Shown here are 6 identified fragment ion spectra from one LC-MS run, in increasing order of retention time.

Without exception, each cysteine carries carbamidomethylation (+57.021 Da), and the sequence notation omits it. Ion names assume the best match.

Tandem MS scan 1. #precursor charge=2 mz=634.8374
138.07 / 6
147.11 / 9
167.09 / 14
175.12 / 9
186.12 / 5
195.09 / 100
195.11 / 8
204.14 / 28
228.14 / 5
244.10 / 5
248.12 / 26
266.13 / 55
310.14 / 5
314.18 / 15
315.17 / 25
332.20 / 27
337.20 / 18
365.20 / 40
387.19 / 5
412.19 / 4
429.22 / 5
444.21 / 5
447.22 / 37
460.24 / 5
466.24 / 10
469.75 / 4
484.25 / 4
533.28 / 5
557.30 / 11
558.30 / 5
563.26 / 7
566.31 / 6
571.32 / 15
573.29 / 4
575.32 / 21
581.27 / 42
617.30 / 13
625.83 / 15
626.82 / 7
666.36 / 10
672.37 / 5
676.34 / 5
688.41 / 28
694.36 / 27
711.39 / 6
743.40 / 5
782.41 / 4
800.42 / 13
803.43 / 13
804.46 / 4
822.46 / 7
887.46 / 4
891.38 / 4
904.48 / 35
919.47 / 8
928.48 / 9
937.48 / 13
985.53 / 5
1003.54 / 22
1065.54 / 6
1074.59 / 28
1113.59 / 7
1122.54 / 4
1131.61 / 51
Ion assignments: 147.11 (y1+ +K), 204.14 (y2+ +G), 332.20 (y3+ +Q), 447.22 (y4+ +D), 575.32 (y5+ +K), 688.41 (y6+ +I), 803.43 (y7+ +D), 904.48 (y8+ +T), 1003.54 (y9+ +V), 1074.59 (y10+ +A), 1131.61 (y11+ +G), 566.31 (y11++), 195.09 (b2+ +HG), 266.13 (b3+ +A), 365.20 (b4+ +V), 466.24 (b5+ +T), 581.27 (b6+ +D), 694.36 (b7+ +I), 822.46 (b8+ +K), 937.48 (b9+ +D), 1065.54 (b10+ +Q), 533.28 (b10++), 186.12 (y2-H2O+), 314.18 (y3-H2O+), 315.17 (y3-NH3+), 557.30 (y5-H2O+), 558.30 (y5-NH3+), 985.53 (y9-H2O+), 1113.59 (y11-H2O+), 248.12 (b3-H2O+), 563.26 (b6-H2O+), 676.34 (b7-H2O+), 919.47 (b9-H2O+), 460.24 (b9-H2O++), 167.09 (a2+), 337.20 (a4+), 666.36 (a7+), 625.83 (precursor-H2O++), 228.14 (GAV internal), 244.10 (DQ internal), 387.19 (AVTD internal)
Likeliest peptide: HGAVTDIKDQGK
Assignment confidence: 99%
Modified residues: none; Formula: C53H89N17O19; Share of listed intensity explained: 85%; Neutral mass: 1267.660 Da

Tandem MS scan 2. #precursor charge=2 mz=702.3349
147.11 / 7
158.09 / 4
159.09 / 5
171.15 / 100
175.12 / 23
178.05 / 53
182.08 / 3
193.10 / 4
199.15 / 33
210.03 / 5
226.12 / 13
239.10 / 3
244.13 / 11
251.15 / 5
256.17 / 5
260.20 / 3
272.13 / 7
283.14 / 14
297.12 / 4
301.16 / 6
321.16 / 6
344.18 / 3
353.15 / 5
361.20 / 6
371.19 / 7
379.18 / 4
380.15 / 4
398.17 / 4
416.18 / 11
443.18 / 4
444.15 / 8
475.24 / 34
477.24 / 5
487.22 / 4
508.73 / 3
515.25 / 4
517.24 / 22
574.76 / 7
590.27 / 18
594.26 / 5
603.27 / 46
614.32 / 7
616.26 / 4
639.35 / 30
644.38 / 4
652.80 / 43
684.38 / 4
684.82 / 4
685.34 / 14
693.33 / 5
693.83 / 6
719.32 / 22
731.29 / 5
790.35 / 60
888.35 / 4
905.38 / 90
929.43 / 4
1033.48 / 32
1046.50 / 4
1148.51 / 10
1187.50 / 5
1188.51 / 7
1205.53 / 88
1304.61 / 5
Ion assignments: 175.12 (y1+ +R), 361.20 (y2+ +W), 475.24 (y3+ +N), 590.27 (y4+ +D), 719.32 (y5+ +E), 790.35 (y6+ +A), 905.38 (y7+ +D), 1033.48 (y8+ +K), 517.24 (y8++), 1148.51 (y9+ +D), 574.76 (y9++), 1205.53 (y10+ +G), 603.27 (y10++), 1304.61 (y11+ +V), 652.80 (y11++), 199.15 (b2+ +VV), 256.17 (b3+ +G), 371.19 (b4+ +D), 614.32 (b6+ +KD), 929.43 (b9+ +AED), 158.09 (y1-NH3+), 344.18 (y2-NH3+), 888.35 (y7-NH3+), 508.73 (y8-NH3++), 1187.50 (y10-H2O+), 1188.51 (y10-NH3+), 594.26 (y10-H2O++), 171.15 (a2+), 693.33 (precursor-H2O++), 244.13 (DK internal), 272.13 (VGD internal), 301.16 (GDK internal), 416.18 (GDKD internal), 159.09 (W immonium), 693.83 (precursor-H2O++ isotope)
Likeliest peptide: VVGDKDAEDNWR
Assignment confidence: 99%
Modified residues: none; Formula: C59H90N18O22; Share of listed intensity explained: 76%; Neutral mass: 1402.655 Da

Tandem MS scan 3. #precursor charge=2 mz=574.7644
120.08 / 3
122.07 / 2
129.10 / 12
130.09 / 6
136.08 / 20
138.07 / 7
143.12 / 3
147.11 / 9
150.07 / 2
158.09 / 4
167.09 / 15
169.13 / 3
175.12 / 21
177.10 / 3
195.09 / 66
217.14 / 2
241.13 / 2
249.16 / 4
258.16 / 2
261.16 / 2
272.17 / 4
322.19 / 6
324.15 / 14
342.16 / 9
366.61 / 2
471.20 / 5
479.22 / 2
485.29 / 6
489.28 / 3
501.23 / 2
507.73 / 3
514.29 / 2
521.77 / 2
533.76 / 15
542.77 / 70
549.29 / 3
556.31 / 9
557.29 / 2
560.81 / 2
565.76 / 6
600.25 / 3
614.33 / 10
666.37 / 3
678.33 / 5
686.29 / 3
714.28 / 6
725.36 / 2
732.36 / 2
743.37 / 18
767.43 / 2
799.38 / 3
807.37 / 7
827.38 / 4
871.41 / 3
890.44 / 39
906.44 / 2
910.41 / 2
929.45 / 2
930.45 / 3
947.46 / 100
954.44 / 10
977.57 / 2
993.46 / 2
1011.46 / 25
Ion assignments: 175.12 (y1+ +R), 549.29 (y4+ +NLM(ox)), 678.33 (y5+ +E), 807.37 (y6+ +E), 954.44 (y7+ +F), 1011.46 (y8+ +G), 195.09 (b2+ +HG), 342.16 (b3+ +F), 471.20 (b4+ +E), 600.25 (b5+ +E), 714.28 (b6+ +N), 827.38 (b7+ +L), 158.09 (y1-NH3+), 258.16 (y2-CH4SO+), 485.29 (y4-CH4SO+), 614.33 (y5-CH4SO+), 743.37 (y6-CH4SO+), 890.44 (y7-CH4SO+), 947.46 (y8-CH4SO+), 993.46 (y8-H2O+), 324.15 (b3-H2O+), 910.41 (b8-CH4SO+), 167.09 (a2+), 686.29 (a6+), 799.38 (a7+), 542.77 (precursor-CH4SO++), 565.76 (precursor-H2O++), 120.08 (F immonium)
Likeliest peptide: HGFEENLM(ox)R
Assignment confidence: 99%
Modified residues: oxidation on M8; Formula: C48H73N15O16S; Share of listed intensity explained: 75%; Neutral mass: 1147.514 Da

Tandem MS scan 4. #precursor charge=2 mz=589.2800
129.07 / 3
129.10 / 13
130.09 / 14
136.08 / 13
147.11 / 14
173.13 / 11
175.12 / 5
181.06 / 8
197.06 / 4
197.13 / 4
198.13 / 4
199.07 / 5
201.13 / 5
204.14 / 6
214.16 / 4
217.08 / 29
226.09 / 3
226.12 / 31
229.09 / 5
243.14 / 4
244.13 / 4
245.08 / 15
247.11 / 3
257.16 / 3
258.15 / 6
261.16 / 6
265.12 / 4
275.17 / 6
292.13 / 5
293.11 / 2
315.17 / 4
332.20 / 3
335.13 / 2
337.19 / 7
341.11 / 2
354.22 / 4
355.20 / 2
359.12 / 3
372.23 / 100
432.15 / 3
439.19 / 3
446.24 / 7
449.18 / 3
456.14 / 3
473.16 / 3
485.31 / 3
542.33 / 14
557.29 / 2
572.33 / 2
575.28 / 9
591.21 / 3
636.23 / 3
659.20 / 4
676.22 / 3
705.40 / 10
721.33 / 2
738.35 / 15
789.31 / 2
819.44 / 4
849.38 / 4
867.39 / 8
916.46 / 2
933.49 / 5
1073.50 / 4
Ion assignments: 147.11 (y1+ +K), 275.17 (y2+ +Q), 372.23 (y3+ +P), 485.31 (y4+ +I), 542.33 (y5+ +G), 705.40 (y6+ +Y), 819.44 (y7+ +N), 933.49 (y8+ +N), 245.08 (b2+ +DE), 359.12 (b3+ +N), 473.16 (b4+ +N), 636.23 (b5+ +Y), 129.10 (y1-H2O+), 130.09 (y1-NH3+), 257.16 (y2-H2O+), 258.15 (y2-NH3+), 354.22 (y3-H2O+), 355.20 (y3-NH3+), 916.46 (y8-NH3+), 341.11 (b3-H2O+), 456.14 (b4-NH3+), 676.22 (b6-NH3+), 789.31 (b7-NH3+), 217.08 (a2+), 198.13 (PQ-CO internal), 226.12 (PQ internal), 229.09 (NN internal), 335.13 (NYG internal), 449.18 (NNYG internal), 136.08 (Y immonium)
Likeliest peptide: DENNYGIPQK
Assignment confidence: 99%
Modified residues: none; Formula: C50H76N14O19; Share of listed intensity explained: 66%; Neutral mass: 1176.545 Da

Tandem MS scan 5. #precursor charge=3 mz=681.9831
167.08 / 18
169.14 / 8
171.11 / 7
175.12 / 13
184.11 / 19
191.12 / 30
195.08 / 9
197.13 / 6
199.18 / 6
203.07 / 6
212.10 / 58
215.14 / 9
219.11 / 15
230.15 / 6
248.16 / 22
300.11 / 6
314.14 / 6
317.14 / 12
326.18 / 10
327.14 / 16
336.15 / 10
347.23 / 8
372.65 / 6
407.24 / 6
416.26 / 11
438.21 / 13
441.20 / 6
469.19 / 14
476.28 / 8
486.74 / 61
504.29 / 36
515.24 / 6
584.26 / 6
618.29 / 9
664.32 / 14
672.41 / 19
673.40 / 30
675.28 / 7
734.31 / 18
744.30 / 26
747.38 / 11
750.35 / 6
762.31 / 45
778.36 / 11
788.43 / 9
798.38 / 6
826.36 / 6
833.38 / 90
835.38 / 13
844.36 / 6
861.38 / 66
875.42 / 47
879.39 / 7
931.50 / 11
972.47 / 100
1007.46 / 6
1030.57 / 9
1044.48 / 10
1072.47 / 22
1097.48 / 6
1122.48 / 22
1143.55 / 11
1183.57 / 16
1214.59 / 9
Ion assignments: 504.29 (y4+), 778.36 (y6+ +NC), 875.42 (y7+ +P), 438.21 (y7++), 972.47 (y8+ +P), 486.74 (y8++), 1183.57 (y10+ +PN), 317.14 (b2+ +CR), 515.24 (b4+ +PT), 675.28 (b5+ +C), 762.31 (b6+ +S), 861.38 (b7+ +V), 1072.47 (b9+ +PN), 300.11 (b2-NH3+), 744.30 (b6-H2O+), 372.65 (b6-H2O++), 734.31 (a6+), 833.38 (a7+), 1044.48 (a9+), 169.14 (VP-CO internal), 184.11 (PN-CO internal), 197.13 (VP internal), 212.10 (PN internal), 469.19 (PPNC internal)
Likeliest peptide: CRPTCSVPNPPNCPPYK
Assignment confidence: 99%
Modified residues: only the fixed ones; Formula: C86H134N26O26S3; Share of listed intensity explained: 61%; Neutral mass: 2042.927 Da

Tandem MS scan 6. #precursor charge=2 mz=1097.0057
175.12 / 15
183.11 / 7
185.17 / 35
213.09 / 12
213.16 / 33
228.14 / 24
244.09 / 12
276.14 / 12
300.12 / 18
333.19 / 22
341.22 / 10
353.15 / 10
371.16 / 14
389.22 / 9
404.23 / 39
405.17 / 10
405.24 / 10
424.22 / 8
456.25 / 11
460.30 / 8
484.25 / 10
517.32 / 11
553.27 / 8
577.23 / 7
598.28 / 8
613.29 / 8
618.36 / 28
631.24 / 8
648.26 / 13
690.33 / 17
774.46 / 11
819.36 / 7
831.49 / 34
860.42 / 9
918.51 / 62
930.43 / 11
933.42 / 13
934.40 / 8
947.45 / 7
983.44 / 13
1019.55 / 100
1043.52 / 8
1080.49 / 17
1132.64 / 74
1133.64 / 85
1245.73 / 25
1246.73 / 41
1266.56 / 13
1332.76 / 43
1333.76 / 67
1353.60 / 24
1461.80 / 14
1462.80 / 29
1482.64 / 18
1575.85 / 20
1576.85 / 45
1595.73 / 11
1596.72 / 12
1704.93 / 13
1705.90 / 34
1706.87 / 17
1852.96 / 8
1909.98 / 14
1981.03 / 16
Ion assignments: 424.22 (y3+ +NYK), 553.27 (y4+ +E), 690.33 (y5+ +H), 819.36 (y6+ +E), 933.42 (y7+ +N), 1080.49 (y8+ +F), 1266.56 (y9+ +W), 1353.60 (y10+ +S), 1482.64 (y11+ +E), 1595.73 (y12+ +L), 983.44 (y16++), 228.14 (b2+ +IN), 598.28 (b6+), 1596.72 (y12+ isotope)
Likeliest peptide: INPDSALESWFNEHENYK
Assignment confidence: 90%
Modified residues: none; Formula: C98H137N25O33; Share of listed intensity explained: 14%; Neutral mass: 2191.997 Da

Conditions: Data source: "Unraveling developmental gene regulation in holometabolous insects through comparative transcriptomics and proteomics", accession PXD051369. The sample was sourced from Bombyx mori. Enzyme: trypsin. Mass spectrometer: Orbitrap Exploris 480. Fragmentation method: HCD.